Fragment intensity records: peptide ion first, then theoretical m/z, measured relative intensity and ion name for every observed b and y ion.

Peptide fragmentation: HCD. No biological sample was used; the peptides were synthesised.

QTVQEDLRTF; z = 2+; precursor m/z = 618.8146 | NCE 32
166.086 70 y1
230.114 210 b2
267.134 110 y2
329.182 170 b3
423.235 230 y3
536.319 919 y4
651.346 430 y5
780.389 799 y6
908.447 999 y7
1007.516 739 y8
1108.563 190 y9

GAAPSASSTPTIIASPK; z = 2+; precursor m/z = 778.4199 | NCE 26
129.066 30 b2
200.103 40 b3
244.166 50 y2
297.156 20 b4
331.198 30 y3
384.188 30 b5
402.235 30 y4
455.225 60 b6
515.319 40 y5
542.257 20 b7
678.872 999 y14(2+)
714.391 160 y15(2+)
730.337 20 b9
826.503 210 y8
927.551 100 y9
1014.583 140 y10
1101.615 250 y11
1172.652 110 y12
1259.684 100 y13
1356.737 70 y14

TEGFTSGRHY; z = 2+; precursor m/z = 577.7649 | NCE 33
182.081 50 y1
231.098 440 b2
288.119 320 b3
319.140 70 y2
360.675 70 y6(2+)
434.209 50 y7(2+)
435.187 20 b4
462.720 170 y8(2+)
475.241 10 y3
487.228 30 b9(2+)
527.241 60 y9(2+)
532.263 150 y4
619.295 370 y5
720.342 689 y6
836.390 40 b8
867.411 170 y7
924.432 999 y8
973.449 20 b9
1053.475 60 y9

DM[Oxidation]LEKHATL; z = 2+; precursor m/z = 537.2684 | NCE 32
132.102 230 y1
233.150 779 y2
263.070 999 b2
376.154 170 b3
385.679 340 b6(2+)
406.237 100 y7(2+)
421.197 360 b7(2+)
441.246 340 y4
471.721 500 b8(2+)
479.755 200 y8(2+)
505.196 90 b4
569.341 370 y5
698.383 589 y6
770.350 80 b6
811.467 679 y7
841.387 230 b7

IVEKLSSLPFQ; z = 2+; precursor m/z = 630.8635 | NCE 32
147.076 679 y1
213.160 150 b2
294.145 330 y2
342.202 50 b3
391.198 999 y3
435.768 20 b8(2+)
470.297 80 b4
504.282 60 y4
583.381 120 b5
591.314 10 y5
670.413 100 b6
678.346 10 y6
757.445 170 b7
870.529 559 b8
919.525 40 y8
967.582 20 b9
1048.567 140 y9
1114.651 80 b10
1147.636 30 y10

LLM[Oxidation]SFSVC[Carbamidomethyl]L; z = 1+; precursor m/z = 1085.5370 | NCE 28
227.175 198 b2
292.133 947 y2
374.211 999 b3
391.201 166 y3
461.243 500 b4
478.233 94 y4
608.311 708 b5
625.301 239 y5
695.343 687 b6
712.333 83 y6
794.412 395 b7
859.369 219 y7
954.442 208 b8

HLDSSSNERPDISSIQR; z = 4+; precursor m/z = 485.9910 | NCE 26
175.119 70 y1
208.634 30 y3(2+)
251.150 150 b2
252.150 50 y4(2+)
295.666 50 y5(2+)
303.178 270 y2
366.177 40 b3
416.262 250 y3
453.209 60 b4
480.223 30 b13(3+)
503.294 509 y4
513.734 30 b9(2+)
536.299 30 y9(2+)
540.241 70 b5
590.326 290 y5
600.820 100 y10(2+)
619.773 999 b11(2+)
627.273 20 b6
657.842 220 y11(2+)
676.315 400 b12(2+)
701.358 110 y12(2+)
719.831 80 b13(2+)
763.348 70 b14(2+)

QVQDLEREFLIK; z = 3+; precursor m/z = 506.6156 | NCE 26
147.113 150 y1
228.134 70 b2
260.197 50 y2
373.281 20 y3
403.250 80 y6(2+)
467.771 190 y7(2+)
520.349 20 y4
524.313 330 y8(2+)
581.827 899 y9(2+)
645.856 999 y10(2+)
649.392 20 y5
686.367 20 b11(2+)
695.390 130 y11(2+)

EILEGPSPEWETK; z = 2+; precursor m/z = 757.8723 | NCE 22
147.113 40 y1
243.134 579 b2
248.160 100 y2
356.218 220 b3
377.203 80 y3
485.261 230 b4
487.235 50 y8(2+)
515.746 120 y9(2+)
542.282 140 b5
563.282 80 y4
580.267 130 y10(2+)
636.809 649 y11(2+)
692.325 10 y5
693.351 30 y12(2+)
726.367 50 b7
789.378 240 y6
876.410 40 y7
952.462 20 b9
973.463 589 y8
1030.484 999 y9
1138.542 30 b10
1159.527 410 y10
1267.584 30 b11
1272.611 200 y11
1368.632 20 b12

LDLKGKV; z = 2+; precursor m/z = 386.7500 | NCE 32
118.086 300 y1
216.152 30 y4(2+)
229.118 649 b2
246.181 290 y2
272.694 390 y5(2+)
303.203 869 y3
328.211 20 b6(2+)
330.208 300 y6(2+)
342.202 50 b3
431.298 999 y4
470.297 30 b4
527.319 100 b5
544.382 739 y5
655.414 60 b6
659.409 959 y6